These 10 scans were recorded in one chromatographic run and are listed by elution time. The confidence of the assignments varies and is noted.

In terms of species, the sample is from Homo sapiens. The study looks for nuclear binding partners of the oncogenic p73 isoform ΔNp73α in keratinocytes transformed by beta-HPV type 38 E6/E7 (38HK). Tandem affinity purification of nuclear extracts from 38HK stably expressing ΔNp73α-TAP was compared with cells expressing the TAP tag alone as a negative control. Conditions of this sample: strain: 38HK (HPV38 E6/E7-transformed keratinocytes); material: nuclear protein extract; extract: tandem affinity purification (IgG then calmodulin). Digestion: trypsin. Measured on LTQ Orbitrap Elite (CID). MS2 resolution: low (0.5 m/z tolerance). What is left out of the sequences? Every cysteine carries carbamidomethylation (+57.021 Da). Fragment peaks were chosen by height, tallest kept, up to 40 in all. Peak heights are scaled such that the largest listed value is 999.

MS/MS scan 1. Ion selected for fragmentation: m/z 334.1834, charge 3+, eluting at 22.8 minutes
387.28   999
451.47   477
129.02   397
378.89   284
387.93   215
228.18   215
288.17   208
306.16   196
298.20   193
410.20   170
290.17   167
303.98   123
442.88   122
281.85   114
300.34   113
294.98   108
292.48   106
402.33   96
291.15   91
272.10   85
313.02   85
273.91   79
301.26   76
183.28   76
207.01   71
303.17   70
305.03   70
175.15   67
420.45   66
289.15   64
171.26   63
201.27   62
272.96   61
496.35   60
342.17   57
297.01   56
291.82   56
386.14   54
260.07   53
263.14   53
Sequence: VKPNCNLR (prob. 99%)
Backbone bonds with an ion: 6 of 7
Order not fixed by the main ion series: P3-N4
Marked peaks: {"175.15": "y1", "288.17": "y2", "402.33": "y3", "281.85": "y4++", "387.28": "y6++", "451.47": "y7++", "228.18": "b2", "300.34": "b5++"}

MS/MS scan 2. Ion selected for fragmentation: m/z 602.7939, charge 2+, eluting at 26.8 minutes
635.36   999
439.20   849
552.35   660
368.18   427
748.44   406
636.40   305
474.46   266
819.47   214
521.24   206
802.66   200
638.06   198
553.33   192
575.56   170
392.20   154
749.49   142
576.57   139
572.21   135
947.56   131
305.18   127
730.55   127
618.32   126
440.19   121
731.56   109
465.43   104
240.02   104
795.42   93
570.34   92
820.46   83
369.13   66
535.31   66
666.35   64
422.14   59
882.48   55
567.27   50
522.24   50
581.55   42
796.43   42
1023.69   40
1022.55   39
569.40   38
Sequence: EQQALNESSAK (prob. 99%)
Backbone bonds with an ion: 7 of 10
Order not fixed by the main ion series: E1-Q2, S9-K11
Marked peaks: {"305.18": "y3", "392.20": "y4", "521.24": "y5", "635.36": "y6", "748.44": "y7", "819.47": "y8", "947.56": "y9", "474.46": "y9++", "570.34": "b5", "618.32": "y6-NH3", "465.43": "y9-H2O++", "240.02": "b2-H2O", "368.18": "b3-H2O", "439.20": "b4-H2O", "552.35": "b5-H2O", "666.35": "b6-H2O", "795.42": "b7-H2O", "882.48": "b8-H2O", "522.24": "y5 iso1", "636.40": "y6 iso1", "749.49": "y7 iso1", "820.46": "y8 iso1"}

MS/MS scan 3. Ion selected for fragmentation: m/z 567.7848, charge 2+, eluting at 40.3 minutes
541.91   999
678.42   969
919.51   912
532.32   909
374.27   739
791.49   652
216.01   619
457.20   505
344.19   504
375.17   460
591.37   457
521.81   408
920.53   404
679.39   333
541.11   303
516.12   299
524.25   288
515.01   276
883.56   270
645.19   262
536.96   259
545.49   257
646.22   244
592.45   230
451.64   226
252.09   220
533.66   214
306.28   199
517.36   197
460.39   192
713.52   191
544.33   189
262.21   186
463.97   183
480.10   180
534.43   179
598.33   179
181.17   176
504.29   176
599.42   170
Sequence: SQQLSSELDK (prob. 99%)
Backbone bonds with an ion: 7 of 9
Order not fixed by the main ion series: E7-L8, D9-K10
Marked peaks: {"262.21": "y2", "504.29": "y4", "591.37": "y5", "678.42": "y6", "791.49": "y7", "919.51": "y8", "460.39": "y8++", "524.25": "y9++", "216.01": "b2", "344.19": "b3", "457.20": "b4", "544.33": "b5", "592.45": "y5 iso1", "679.39": "y6 iso1", "920.53": "y8 iso1"}

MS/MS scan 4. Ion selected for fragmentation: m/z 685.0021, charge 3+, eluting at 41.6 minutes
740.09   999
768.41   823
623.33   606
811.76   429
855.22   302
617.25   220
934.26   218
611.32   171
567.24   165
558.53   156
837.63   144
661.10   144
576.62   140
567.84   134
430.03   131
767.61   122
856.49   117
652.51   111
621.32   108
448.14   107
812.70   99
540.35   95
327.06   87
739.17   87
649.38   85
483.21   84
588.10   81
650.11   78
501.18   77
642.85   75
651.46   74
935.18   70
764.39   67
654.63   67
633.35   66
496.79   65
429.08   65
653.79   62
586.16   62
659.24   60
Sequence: SVSASSGPCSPAAPHPPPPPR (prob. 90%)
Backbone bonds with an ion: 6 of 20
Order not fixed by the main ion series: S1-V2, S3-A4, S6-C9, P11-A12, A13-R21
Marked peaks: {"483.21": "y9++", "567.24": "y11++", "611.32": "y12++", "811.76": "y16++", "855.22": "y17++", "934.26": "y19++", "623.33": "y19+++", "501.18": "b6-H2O", "448.14": "y4-H2O or y8++"}

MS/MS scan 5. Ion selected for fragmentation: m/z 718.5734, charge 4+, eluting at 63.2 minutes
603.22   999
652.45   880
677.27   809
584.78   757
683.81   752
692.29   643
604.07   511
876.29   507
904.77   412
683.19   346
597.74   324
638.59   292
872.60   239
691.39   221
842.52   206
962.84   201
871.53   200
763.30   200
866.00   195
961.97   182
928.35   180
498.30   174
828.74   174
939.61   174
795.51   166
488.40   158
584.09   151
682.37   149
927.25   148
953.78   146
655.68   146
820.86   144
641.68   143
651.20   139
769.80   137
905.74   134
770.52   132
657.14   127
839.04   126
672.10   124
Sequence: CVEVDCWDGPDGEPIVHHGYTLTSK (prob. 90%)
Backbone bonds with an ion: 6 of 24
Order not fixed by the main ion series: C1-V4, D8-G9, P10-E13, P14-K25
Marked peaks: {"677.27": "y12++", "876.29": "y16++", "961.97": "y18++", "488.40": "b4", "603.22": "b5", "763.30": "b6", "904.77": "y17++ or y24+++", "604.07": "b5 iso1"}

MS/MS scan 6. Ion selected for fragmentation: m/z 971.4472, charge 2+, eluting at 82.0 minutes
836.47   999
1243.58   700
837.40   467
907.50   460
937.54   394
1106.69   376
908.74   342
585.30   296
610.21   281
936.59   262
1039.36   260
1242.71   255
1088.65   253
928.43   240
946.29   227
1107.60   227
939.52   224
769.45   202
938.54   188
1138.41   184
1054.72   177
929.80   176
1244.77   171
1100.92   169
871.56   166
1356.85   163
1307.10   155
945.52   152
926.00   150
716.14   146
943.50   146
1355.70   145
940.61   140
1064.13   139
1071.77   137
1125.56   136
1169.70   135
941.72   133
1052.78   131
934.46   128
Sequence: SLGDLTADDFAPSFEGGSR (prob. 90%)
Backbone bonds with an ion: 6 of 18
Order not fixed by the main ion series: S1-L2, G3-T6, A7-D8, P12-R19
Marked peaks: {"836.47": "y8", "907.50": "y9", "1054.72": "y10", "1169.70": "y11", "585.30": "y11++", "1355.70": "y13", "871.56": "y17++", "1106.69": "b11", "1088.65": "b11-H2O", "837.40": "y8 iso1", "1107.60": "b11 iso1"}

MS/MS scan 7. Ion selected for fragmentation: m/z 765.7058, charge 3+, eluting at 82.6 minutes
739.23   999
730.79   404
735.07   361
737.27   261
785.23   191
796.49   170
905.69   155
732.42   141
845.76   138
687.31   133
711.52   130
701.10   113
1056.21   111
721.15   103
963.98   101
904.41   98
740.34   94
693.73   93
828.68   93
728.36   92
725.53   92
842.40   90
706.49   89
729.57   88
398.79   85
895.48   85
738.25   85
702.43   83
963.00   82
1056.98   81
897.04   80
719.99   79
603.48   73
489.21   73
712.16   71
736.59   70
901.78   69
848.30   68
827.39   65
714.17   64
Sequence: SPGEDQLFSEFYVGHLGSGIR (prob. 99%)
Backbone bonds with an ion: 10 of 20
Order not fixed by the main ion series: S1-P2, G3-E4, Q6-L7, S9-E10, F11-Y12, H15-L16, G17-R21
Marked peaks: {"489.21": "y5", "739.23": "y7", "796.49": "y8", "398.79": "y8++", "895.48": "y9", "603.48": "y11++", "711.52": "y13++", "785.23": "y14++", "905.69": "y16++", "963.00": "y17++", "1056.21": "y19++", "701.10": "b12++", "904.41": "b16++", "730.79": "y20-H2O+++", "740.34": "y7 iso1"}

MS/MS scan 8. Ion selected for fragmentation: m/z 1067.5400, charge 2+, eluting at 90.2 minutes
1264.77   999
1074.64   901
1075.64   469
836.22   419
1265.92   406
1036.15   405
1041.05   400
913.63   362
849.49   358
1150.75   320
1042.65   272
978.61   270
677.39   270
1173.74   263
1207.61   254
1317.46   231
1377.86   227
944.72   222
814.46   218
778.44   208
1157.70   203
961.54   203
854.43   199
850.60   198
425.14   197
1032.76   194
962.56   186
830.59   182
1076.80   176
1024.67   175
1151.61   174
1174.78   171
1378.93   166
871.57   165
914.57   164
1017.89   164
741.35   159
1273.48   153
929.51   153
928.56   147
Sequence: ESLELM[+15.9949]ELVPQPLVDSYR (prob. 90%)
Backbone bonds with an ion: 5 of 17
Order not fixed by the main ion series: E1-L8, P12-D15, S16-R18
Marked peaks: {"425.14": "y3", "849.49": "y7", "1074.64": "y9", "1173.74": "y10", "961.54": "b8", "1157.70": "b10", "1042.65": "b9-H2O", "850.60": "y7 iso1", "1075.64": "y9 iso1", "1174.78": "y10 iso1"}

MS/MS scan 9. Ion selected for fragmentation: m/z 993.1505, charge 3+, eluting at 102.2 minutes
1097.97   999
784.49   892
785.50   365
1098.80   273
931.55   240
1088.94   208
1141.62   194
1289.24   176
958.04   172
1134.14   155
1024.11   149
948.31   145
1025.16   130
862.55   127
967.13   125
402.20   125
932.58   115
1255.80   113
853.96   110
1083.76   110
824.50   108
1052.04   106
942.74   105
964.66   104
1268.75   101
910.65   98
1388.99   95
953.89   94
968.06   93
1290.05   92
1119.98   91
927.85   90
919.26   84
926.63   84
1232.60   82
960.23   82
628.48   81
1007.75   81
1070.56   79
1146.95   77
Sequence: SPQELDQGTGAALCFFNPLFPGDLGPTK (prob. 60%)
Marked peaks: {"402.20": "y4", "784.49": "y8", "931.55": "y9", "1141.62": "y11", "1255.80": "y12", "628.48": "y12++", "919.26": "b17++", "1024.11": "b19++", "1097.97": "b20++", "1268.75": "b13 or y24++", "785.50": "y8 iso1", "932.58": "y9 iso1"}

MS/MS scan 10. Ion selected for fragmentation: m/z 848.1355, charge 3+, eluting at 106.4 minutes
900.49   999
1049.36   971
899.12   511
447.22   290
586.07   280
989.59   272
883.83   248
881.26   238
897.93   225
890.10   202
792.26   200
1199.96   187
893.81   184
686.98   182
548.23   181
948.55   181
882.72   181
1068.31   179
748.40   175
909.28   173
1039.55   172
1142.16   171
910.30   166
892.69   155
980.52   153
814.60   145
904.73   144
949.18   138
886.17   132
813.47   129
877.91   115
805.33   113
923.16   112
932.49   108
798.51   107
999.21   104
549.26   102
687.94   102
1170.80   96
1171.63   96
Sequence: EFFSQGIHSLLLPILVTVTGENK (prob. 90%)
Backbone bonds with an ion: 6 of 22
Order not fixed by the main ion series: F2-L12, P13-V16, G20-K23
Marked peaks: {"447.22": "y4", "548.23": "y5", "748.40": "y7", "1170.80": "y11", "586.07": "y11++", "805.33": "y22+++", "686.98": "b12++", "897.93": "b16++", "948.55": "b17++", "1068.31": "b20-H2O++", "792.26": "b14++ or b7-NH3"}